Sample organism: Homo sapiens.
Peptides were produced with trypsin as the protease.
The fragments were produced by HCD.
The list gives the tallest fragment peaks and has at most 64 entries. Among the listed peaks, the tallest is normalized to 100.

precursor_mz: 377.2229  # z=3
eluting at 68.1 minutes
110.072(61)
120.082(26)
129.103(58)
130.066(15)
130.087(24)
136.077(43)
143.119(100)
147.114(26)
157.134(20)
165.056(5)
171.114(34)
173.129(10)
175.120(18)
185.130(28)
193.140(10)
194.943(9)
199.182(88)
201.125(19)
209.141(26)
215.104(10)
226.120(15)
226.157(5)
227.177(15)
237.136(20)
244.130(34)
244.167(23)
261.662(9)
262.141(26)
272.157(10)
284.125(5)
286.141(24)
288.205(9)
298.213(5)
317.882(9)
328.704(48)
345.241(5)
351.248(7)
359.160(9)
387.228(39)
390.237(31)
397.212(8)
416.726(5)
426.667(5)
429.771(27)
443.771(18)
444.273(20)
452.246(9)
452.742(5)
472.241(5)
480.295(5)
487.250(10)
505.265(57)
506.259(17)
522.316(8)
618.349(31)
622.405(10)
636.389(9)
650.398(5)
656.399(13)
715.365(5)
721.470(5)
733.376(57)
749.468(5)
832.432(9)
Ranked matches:
1) IIAVDIN[Deamidated]KDK | 99%
Modified residues: deamidation on N7 | Formula: C50H88N12O17 | Intensity explained: 39% | Cleavages seen: 8 of 9 | Measured neutral mass: 1128.647 Da | Order taken from the database: none
Assigned peaks:
147.114,y1
262.141,y2
390.237,y3
505.265,y4
618.349,y5
733.376,y6
416.726,y7++
452.246,y8++
227.177,b2
298.213,b3
129.103,y1-H2O
130.087,y1-NH3
244.130,y2-H2O
487.250,y4-H2O
715.365,y6-H2O
199.182,a2
286.141,AVD internal
359.160,N[Deamidated]KD internal
472.241,DIN[Deamidated]K internal